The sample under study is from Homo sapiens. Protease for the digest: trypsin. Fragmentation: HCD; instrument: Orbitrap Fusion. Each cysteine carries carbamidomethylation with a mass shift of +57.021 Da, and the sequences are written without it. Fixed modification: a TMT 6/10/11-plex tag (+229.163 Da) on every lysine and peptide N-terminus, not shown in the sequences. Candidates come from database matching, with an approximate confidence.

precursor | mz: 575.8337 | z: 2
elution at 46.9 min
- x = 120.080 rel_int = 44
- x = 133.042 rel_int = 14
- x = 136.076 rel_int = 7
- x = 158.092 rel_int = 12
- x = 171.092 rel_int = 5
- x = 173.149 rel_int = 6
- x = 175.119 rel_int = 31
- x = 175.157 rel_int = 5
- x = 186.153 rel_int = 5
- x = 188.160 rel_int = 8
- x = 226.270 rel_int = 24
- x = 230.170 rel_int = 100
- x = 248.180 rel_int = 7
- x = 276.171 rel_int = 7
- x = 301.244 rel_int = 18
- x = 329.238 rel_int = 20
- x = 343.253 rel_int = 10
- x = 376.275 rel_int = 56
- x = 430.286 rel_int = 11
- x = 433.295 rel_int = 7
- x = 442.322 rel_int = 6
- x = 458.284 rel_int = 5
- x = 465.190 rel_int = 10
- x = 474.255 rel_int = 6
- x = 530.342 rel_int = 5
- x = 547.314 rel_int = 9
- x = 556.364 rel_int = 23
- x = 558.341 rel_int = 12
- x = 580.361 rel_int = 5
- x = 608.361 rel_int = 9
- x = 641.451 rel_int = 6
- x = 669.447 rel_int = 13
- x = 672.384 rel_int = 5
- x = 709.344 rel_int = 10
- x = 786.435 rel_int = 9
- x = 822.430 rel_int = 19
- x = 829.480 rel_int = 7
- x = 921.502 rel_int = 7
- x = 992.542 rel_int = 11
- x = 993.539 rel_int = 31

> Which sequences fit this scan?
VIGGICFR
Probability: 99%
Not ruled out: none

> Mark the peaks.
imm. F	120.080
imm. C(cam)	133.042
y1-NH3	158.092
y1	175.119
cleaved tag	230.170
a1	301.244
b1	329.238
b2	442.322
y3-NH3	465.190
b4	556.364
a5	641.451
b5	669.447
y6	709.344
y7	822.430
b6	829.480

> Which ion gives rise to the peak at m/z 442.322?
For m/z 442.322, the assignment is b2: the first 2 residues (VI), charge 1+.